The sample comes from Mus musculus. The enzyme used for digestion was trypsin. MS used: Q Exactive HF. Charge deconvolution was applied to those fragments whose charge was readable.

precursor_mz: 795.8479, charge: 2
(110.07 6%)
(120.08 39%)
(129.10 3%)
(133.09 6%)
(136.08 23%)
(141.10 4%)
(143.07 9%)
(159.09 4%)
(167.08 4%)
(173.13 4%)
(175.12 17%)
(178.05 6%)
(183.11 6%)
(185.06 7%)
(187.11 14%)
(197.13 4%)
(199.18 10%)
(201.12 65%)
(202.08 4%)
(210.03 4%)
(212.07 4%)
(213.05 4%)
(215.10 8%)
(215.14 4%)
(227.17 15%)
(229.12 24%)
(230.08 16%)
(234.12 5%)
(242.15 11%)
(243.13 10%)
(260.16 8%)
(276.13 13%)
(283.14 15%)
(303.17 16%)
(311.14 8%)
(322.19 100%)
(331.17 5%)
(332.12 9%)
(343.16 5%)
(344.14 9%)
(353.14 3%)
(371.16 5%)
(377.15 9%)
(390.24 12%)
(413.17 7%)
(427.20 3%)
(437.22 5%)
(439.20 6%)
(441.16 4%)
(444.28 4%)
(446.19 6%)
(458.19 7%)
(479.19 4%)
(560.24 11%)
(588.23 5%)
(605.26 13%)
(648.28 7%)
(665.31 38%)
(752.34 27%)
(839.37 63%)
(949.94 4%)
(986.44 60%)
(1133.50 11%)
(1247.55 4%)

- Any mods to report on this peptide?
  No, there is none to report.

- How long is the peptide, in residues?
  Its length is 13 residues.

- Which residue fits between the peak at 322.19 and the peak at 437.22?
  Here the gap is 115.03, a match for aspartate (D) with its residue mass of 115.03.

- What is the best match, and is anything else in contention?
  DLDNFFSSPMDFR
P(correct): 0.99

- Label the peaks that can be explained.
  y1 at 175.12; y2 at 322.19; y3 at 437.22; y5 at 665.31; y6 at 752.34; y8 at 986.44; y9 at 1133.50; y10 at 1247.55; b2 at 229.12; b3 at 344.14; b4 at 458.19; b5 at 605.26; b7 at 839.37; y5-NH3 at 648.28; b4-NH3 at 441.16; b5-NH3 at 588.23; a2 at 201.12; int DN-CO at 202.08; int DN at 230.08; int LDN at 343.16; int DNF at 377.15; immonium F at 120.08

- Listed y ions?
  y1, y2, y3, y5, y6, y8, y9 and y10.

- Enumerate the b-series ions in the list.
  b2, b3, b4, b5 and b7.

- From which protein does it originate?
  Dickkopf-like protein 1 (Dkkl1, Q9QZL9), residues 57 to 69.

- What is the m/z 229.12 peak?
  Ion b2 is the peak at m/z 229.12: the first 2 residues (DL), charge 1+.